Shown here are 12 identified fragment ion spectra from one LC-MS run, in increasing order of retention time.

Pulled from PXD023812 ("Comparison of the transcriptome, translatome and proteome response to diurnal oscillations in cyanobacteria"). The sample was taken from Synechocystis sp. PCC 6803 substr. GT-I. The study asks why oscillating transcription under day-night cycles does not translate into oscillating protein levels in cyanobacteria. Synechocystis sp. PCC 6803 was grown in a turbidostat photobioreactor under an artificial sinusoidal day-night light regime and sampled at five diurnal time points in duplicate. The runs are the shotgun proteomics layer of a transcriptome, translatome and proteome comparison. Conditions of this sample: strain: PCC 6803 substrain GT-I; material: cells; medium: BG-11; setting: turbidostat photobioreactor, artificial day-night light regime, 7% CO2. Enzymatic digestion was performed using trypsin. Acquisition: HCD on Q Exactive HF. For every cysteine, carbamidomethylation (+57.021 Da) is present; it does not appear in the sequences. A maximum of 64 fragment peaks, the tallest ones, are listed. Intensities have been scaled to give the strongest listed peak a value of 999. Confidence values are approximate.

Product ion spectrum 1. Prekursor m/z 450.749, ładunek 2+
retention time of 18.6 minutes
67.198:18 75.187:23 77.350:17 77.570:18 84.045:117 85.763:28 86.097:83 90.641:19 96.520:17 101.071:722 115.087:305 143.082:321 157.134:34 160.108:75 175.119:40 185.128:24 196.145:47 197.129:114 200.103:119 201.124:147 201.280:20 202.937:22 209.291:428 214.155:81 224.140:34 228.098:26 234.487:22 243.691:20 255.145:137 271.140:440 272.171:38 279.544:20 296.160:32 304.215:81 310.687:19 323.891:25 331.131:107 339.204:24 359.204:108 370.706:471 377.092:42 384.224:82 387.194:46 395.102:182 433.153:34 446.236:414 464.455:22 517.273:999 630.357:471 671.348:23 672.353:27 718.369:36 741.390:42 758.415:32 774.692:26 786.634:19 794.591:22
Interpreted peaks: y5 at 517.273, imm. Q at 101.071, y7-H2O^2 at 370.706, y6 at 630.357, b3 at 271.140, y4 at 446.236, b2 at 143.082, a2 at 115.087, y2-NH3 at 255.145, int AQ at 200.103, imm. Q-NH3 at 84.045, y3 at 359.204, imm. L/I at 86.097, b4 at 384.224, y7-NH3 at 741.390, y1 at 175.119, y2 at 272.171, int IA-CO at 157.134, y7 at 758.415, int IA at 185.128
Ranked matches:
#1 AAQIASSPR 0.99
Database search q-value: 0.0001
Organism: Synechocystis sp.
Stretches of unproven order: none

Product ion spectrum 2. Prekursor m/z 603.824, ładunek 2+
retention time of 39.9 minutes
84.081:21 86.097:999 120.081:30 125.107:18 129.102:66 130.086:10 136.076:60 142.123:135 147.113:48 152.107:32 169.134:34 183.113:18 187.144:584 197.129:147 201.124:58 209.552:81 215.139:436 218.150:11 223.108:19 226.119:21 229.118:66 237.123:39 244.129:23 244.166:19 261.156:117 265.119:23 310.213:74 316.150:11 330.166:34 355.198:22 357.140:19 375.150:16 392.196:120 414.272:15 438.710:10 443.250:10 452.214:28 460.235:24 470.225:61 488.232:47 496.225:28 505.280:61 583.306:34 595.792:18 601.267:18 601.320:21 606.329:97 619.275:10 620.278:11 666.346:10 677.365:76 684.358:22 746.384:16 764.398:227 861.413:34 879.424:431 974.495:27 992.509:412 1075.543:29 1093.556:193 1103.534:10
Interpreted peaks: imm. L/I at 86.097, a2 at 187.144, b2 at 215.139, y8 at 879.424, y9 at 992.509, y7 at 764.398, y10 at 1093.556, b2-H2O at 197.129, y3 at 392.196, y2 at 261.156, y5 at 606.329, y6 at 677.365, b3-H2O at 310.213, int ID at 229.118, y1-H2O at 129.102, y4 at 505.280, int ID-CO at 201.124, y1 at 147.113, y8-H2O at 861.413, int TID at 330.166, b6-H2O at 583.306, y10-H2O at 1075.543, y9-H2O at 974.495, y2-NH3 at 244.129, b7-H2O at 684.358, imm. K-NH3 at 84.081, b6 at 601.320, y7-H2O at 746.384, int DSAT at 375.150, int IDS at 316.150, b4 at 443.250, y1-NH3 at 130.086
Ranked matches:
#1 ITIDSATLMNK 0.99
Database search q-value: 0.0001
Organism: Synechocystis sp.
Stretches of unproven order: none

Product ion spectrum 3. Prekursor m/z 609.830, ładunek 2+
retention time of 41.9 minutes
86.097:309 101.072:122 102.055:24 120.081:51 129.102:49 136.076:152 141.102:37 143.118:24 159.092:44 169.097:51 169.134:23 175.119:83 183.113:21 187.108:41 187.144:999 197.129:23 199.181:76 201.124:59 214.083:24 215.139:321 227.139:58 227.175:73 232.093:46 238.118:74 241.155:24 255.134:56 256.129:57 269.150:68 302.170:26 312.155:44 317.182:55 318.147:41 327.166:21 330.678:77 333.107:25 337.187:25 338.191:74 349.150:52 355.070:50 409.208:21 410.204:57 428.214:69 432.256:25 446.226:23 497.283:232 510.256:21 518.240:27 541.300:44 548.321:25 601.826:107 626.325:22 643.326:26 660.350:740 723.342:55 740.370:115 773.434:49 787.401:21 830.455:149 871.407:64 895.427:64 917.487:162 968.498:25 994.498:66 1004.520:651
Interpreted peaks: a2 at 187.144, y6 at 660.350, y10 at 1004.520, b2 at 215.139, imm. L/I at 86.097, y9 at 917.487, y8 at 830.455, y1 at 175.119, y6^2 at 330.678, b5-H2O at 428.214, int LS at 201.124, y7 at 773.434, int SSG at 232.093, b6-H2O at 541.300, b3 at 302.170, y6-NH3 at 643.326, y4 at 432.256, int SSG-H2O at 214.083, b5 at 446.226, b2-H2O at 197.129, int LS-H2O at 183.113, b8 at 787.401
Ranked matches:
#1 TLSSGLPMGSLR 0.99
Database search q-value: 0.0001
Organism: Synechocystis sp.
Stretches of unproven order: T1-L2, P7-M8, G9-L11

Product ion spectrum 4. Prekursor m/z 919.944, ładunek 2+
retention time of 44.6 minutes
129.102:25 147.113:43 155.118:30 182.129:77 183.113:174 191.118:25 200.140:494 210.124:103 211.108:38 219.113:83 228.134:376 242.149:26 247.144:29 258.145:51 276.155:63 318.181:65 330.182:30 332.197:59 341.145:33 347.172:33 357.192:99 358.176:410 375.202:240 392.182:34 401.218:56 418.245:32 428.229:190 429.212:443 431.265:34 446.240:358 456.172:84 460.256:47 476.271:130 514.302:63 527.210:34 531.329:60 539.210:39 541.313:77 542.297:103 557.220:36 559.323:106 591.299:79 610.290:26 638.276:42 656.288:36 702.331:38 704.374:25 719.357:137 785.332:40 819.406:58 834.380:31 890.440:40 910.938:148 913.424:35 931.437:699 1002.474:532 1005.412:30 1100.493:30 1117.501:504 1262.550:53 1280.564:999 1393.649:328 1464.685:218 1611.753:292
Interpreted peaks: y11 at 1280.564, y8 at 931.437, y9 at 1002.474, y10 at 1117.501, a2 at 200.140, b4-NH3 at 429.212, b3-NH3 at 358.176, b2 at 228.134, b4 at 446.240, y12 at 1393.649, y14 at 1611.753, b3 at 375.202, b4-H2O at 428.229, parent-H2O^2 at 910.938, y6 at 719.357, y4 at 476.271, b5 at 559.323, b5-NH3 at 542.297, b2-H2O at 210.124, b3-H2O at 357.192, int PDQD at 456.172, int FA at 219.113, y5 at 591.299, b5-H2O at 541.313, int VFA at 318.181, y2 at 276.155, a5 at 531.329, int FAI at 332.197, b7-H2O at 819.406, y11-H2O at 1262.550, y2-H2O at 258.145, y1 at 147.113, b8-H2O at 890.440, b2-NH3 at 211.108, y6-NH3 at 702.331, int PDQDTV at 656.288, int PDQDT at 557.220, y8-H2O at 913.424, int IYD at 392.182, int VFAI at 431.265, int PDQ at 341.145, a4 at 418.245, y7 at 834.380, int VF at 247.144, int FA-CO at 191.118, b6-H2O at 704.374, y1-H2O at 129.102
Ranked matches:
#1 QVFAIYDAPDQDTVEK 0.99
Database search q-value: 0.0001
Organism: Synechocystis sp.
Stretches of unproven order: Q1-V2, T13-V14

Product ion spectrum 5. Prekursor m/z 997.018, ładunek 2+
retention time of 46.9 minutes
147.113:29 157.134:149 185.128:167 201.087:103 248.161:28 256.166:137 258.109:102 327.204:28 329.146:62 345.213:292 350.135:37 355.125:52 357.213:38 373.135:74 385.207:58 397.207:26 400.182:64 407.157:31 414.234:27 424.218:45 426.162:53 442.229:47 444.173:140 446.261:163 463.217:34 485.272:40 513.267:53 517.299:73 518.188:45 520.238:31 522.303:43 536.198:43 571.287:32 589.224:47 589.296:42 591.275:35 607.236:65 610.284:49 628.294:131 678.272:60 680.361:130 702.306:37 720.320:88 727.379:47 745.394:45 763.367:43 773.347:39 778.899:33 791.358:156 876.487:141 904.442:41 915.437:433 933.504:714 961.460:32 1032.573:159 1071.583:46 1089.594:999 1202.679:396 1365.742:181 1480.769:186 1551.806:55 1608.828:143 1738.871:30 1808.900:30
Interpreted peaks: y11 at 1089.594, y9 at 933.504, y12 at 1202.679, y3 at 345.213, y14 at 1480.769, y13 at 1365.742, b2 at 185.128, y4 at 446.261, y10 at 1032.573, b8 at 791.358, a2 at 157.134, y16 at 1608.828, y8 at 876.487, b3 at 256.166, b7 at 628.294, y6 at 680.361, int AE at 201.087, int AEG at 258.109, int EGAD at 373.135, y5 at 517.299, int AEGA at 329.146, b4 at 385.207, y15 at 1551.806, b6 at 513.267, b7-H2O at 610.284, b5 at 442.229, y11-H2O at 1071.583, b5-H2O at 424.218, a8 at 763.367, b9 at 904.442, a6 at 485.272, b8-H2O at 773.347, a4 at 357.213, int ADY at 350.135, int ADYI at 463.217, b10 at 961.460, int GADY at 407.157, y18 at 1808.900, y1 at 147.113, y2 at 248.161, y3-H2O at 327.204, a5 at 414.234
Ranked matches:
#1 AIAEGADYIGVGPVYATPTK 0.99
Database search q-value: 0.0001
Organism: Synechocystis sp.
Stretches of unproven order: A1-I2, P13-V14

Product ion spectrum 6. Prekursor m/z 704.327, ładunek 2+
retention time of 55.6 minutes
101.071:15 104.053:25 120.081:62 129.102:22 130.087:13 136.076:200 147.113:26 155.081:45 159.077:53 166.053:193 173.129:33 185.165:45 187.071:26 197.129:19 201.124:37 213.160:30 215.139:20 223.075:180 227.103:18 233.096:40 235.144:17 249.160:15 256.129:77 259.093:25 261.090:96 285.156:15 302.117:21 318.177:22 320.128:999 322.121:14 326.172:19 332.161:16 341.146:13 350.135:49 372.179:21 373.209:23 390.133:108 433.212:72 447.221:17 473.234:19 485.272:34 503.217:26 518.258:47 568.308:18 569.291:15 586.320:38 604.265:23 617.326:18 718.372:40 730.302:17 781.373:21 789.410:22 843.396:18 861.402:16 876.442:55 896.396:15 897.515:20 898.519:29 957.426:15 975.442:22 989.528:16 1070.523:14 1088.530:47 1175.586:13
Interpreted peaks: y3 at 320.128, y1 at 166.053, y2 at 223.075, b3 at 390.133, b2 at 261.090, y3-CH4SO at 256.129, y4 at 433.212, y2-CH4SO at 159.077, b10 at 1088.530, int PG at 155.081, a2 at 233.096, b4 at 503.217, imm. M at 104.053, int EE at 259.093, b5 at 604.265, b9 at 975.442, int EEL at 372.179, y3-H2O at 302.117, int LT at 215.139, int LT-H2O at 197.129, b8-H2O at 843.396, b7-H2O at 730.302, b8 at 861.402, b9-H2O at 957.426, int GLN at 285.156, b10-H2O at 1070.523
Ranked matches:
#1 MEELTSGLNLPGM(ox) 0.99
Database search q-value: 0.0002
Organism: Synechocystis sp.
Stretches of unproven order: M1-E2, S6-L8

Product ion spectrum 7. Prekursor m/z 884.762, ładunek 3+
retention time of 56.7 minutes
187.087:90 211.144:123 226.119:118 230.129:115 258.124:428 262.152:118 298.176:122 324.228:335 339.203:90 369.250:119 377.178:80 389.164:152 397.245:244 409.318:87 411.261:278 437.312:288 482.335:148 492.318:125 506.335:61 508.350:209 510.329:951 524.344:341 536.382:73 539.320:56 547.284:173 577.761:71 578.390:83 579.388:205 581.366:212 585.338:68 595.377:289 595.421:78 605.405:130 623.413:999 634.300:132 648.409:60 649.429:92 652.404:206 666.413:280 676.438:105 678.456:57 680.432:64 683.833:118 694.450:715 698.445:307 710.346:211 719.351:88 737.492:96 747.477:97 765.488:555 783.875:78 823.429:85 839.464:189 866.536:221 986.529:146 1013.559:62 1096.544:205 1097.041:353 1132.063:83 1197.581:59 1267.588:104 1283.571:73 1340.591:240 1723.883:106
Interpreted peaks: y12 at 1340.591, y6 at 710.346, y5 at 547.284, b3 at 298.176, y2 at 262.152, y7 at 823.429, y3 at 377.178, y11 at 1283.571, b5 at 539.320
Ranked matches:
#1 TVPQIFVNDQGIGGCDQLYGLDSR 0.90
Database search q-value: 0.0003
Organism: Synechocystis sp.
Stretches of unproven order: T1-P3, Q4-I5, F6-I12, G14-Q17, G20-L21, S23-R24

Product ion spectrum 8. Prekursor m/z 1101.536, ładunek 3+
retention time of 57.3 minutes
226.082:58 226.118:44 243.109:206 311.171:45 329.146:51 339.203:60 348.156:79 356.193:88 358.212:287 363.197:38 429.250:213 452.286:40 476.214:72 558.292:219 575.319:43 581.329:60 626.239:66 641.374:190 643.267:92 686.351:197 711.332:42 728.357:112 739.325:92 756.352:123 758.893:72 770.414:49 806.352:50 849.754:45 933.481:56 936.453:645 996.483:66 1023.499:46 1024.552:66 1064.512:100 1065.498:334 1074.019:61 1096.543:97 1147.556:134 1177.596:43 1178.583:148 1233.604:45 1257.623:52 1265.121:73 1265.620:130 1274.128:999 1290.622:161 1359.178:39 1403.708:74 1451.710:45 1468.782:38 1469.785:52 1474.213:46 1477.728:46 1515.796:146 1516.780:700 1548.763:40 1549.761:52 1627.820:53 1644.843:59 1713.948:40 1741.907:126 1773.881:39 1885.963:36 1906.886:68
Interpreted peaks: y23^2 at 1274.128, y13 at 1516.780, y19-NH3^2 at 1065.498, b2 at 243.109, y6 at 641.374, y11 at 1290.622, y20^2 at 1147.556, y23-NH3^2 at 1265.620, y15 at 1741.907, b7 at 756.352, a7 at 728.357, y9 at 1096.543, b6 at 643.267, b7-NH3 at 739.325, b3 at 356.193, y12 at 1403.708, y23-H2O^2 at 1265.121, y13^2 at 758.893, b6-NH3 at 626.239, y19^2 at 1074.019, int PQL at 339.203, y14 at 1644.843, b2-NH3 at 226.082, y8 at 933.481, y14-NH3 at 1627.820, b12 at 1257.623, y7 at 770.414, y18^2 at 1023.499, y27^2 at 1474.213, y10 at 1233.604, int PQ at 226.118, int PQLL at 452.286, y25^2 at 1359.178, y17 at 1885.963
Ranked matches:
#1 NQLDDGIPGVFTCGSPQLLGHYYEPALGQR 0.99
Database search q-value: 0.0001
Organism: Synechocystis sp.
Stretches of unproven order: N1-Q2, P8-V10, G14-S15, P25-R30

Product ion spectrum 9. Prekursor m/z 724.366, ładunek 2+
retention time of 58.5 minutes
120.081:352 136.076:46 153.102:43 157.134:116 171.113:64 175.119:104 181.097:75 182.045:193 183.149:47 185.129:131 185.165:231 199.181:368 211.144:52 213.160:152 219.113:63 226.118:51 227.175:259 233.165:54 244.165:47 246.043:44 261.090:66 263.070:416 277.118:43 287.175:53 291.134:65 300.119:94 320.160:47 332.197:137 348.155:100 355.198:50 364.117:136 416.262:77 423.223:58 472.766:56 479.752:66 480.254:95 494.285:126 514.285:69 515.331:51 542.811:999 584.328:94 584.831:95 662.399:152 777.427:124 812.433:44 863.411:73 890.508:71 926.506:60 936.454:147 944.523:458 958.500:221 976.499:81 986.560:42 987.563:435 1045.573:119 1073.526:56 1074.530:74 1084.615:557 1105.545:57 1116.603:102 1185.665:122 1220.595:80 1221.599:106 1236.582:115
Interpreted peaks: y10^2 at 542.811, y10 at 1084.615, y9 at 987.563, b2 at 263.070, imm. F at 120.081, y6 at 662.399, b3 at 364.117, int AL at 185.129, y9^2 at 494.285, y7 at 777.427, y11 at 1185.665, int AL-CO at 157.134, y1 at 175.119, y11-H2O^2 isotope at 584.831, y11-H2O^2 at 584.328, b3-CH4SO at 300.119, y4 at 416.262, y8 at 890.508, int PPLD at 423.223, int PL at 211.144, y5 at 515.331, int PL-CO at 183.149
Ranked matches:
#1 DM(ox)TPPLDFVGALR 0.99
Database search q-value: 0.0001
Organism: Synechocystis sp.
Stretches of unproven order: D1-M2, G10-L12

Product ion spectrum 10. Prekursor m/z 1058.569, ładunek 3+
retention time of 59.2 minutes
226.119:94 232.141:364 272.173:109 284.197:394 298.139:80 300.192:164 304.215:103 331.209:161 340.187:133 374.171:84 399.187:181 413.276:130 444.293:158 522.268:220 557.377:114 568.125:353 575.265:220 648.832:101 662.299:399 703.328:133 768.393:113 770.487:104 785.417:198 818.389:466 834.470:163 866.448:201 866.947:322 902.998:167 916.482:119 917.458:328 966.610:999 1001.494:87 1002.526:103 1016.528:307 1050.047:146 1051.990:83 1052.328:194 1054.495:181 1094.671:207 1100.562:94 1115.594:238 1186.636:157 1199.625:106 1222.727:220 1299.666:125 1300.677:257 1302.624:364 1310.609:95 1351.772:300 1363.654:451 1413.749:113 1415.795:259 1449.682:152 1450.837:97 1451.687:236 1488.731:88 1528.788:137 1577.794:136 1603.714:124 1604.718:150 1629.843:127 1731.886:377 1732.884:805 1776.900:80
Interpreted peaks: y9 at 966.610, y2 at 232.141, y12 at 1351.772, y11 at 1222.727, y10 at 1094.671, b7 at 785.417, y16^2 at 902.998, y3 at 331.209, y4 at 444.293, y22-NH3^2 at 1186.636, b15-NH3 at 1577.794, y5 at 557.377, b7-NH3 at 768.393, y7 at 770.487, y13 at 1450.837
Ranked matches:
#1 SQTLQNILAQGQSPQEVEQQPVNVLLVGR 0.90
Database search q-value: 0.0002
Organism: Synechocystis sp.
Stretches of unproven order: S1-I7, L8-S13, P14-E16, P21-V22, N23-V24, G28-R29
Looks chimeric with: LPEFTDLNAVVVGVSPDSEK (2+), giving b3 at 340.187, y5 at 575.265, y6 at 662.299, b6 at 703.328, y8 at 818.389, y9 at 917.458, b9 at 1001.494, y10 at 1016.528, b10 at 1100.562, y11 at 1115.594, b11 at 1199.625, y13 at 1300.677, y15 at 1528.788, y16 at 1629.843, y17 at 1776.900

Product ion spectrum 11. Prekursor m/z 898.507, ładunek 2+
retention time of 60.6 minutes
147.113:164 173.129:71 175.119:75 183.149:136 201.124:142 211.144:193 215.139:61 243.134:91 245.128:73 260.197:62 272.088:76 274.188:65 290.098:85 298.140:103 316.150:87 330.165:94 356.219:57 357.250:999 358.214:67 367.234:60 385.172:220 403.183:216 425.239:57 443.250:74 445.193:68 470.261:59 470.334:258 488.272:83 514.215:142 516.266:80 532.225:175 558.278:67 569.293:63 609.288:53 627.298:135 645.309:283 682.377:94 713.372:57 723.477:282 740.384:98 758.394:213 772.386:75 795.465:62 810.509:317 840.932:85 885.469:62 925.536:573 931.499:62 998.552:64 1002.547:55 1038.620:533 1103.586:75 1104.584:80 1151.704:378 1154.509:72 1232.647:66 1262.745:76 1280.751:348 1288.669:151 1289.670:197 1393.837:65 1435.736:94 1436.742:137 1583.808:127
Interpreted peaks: y3 at 357.250, y9 at 925.536, y10 at 1038.620, y11 at 1151.704, y12 at 1280.751, y8 at 810.509, b6 at 645.309, y7 at 723.477, y4 at 470.334, b4-H2O at 385.172, b4 at 403.183, b7 at 758.394, int IP at 211.144, y1 at 147.113, b2 at 201.124, int IP-CO at 183.149, b6-H2O at 627.298, b3-H2O at 298.140, b7-H2O at 740.384, int SLE at 330.165, int LE at 243.134, b3 at 316.150, int SDS at 290.098, a5 at 488.272, b5 at 516.266, y12-H2O at 1262.745, int SDS-H2O at 272.088, int SLEL at 443.250, a2 at 173.129, int DSLE at 445.193, y13 at 1393.837, y2 at 260.197, int LE-CO at 215.139, int PGVI at 367.234, int LEL at 356.219
Ranked matches:
#1 ISDSLELLDSPGVIPLK 0.99
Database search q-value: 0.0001
Organism: Synechocystis sp.
Stretches of unproven order: I1-S2, P11-V13

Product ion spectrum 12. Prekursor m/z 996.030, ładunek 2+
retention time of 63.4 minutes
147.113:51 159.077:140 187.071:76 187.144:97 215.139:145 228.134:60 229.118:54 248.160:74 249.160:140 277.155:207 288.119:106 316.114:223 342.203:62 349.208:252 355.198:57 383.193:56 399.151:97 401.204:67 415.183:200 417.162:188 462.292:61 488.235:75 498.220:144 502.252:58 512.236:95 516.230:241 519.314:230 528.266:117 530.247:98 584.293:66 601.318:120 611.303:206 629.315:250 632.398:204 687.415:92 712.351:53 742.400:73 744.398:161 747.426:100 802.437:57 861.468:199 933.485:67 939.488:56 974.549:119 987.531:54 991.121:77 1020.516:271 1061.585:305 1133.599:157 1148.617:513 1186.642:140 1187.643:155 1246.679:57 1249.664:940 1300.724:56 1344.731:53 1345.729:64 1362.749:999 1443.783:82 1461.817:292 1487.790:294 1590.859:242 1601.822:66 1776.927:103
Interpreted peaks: y15 at 1487.790, y10 at 1020.516, b2 at 277.155, y15^2 at 744.398, y11 at 1133.599, a2 at 249.160, y7 at 687.415, y9 at 933.485, y16 at 1601.822, y10-NH3^2 at 502.252, y12 at 1246.679, y8 at 802.437, y18^2 at 939.488, parent-NH3^2 at 987.531
Ranked matches:
#1 LYINPGSLISMDGGLVVSR 0.90
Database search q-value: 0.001
Organism: Synechocystis sp.
Stretches of unproven order: P5-S7, G13-R19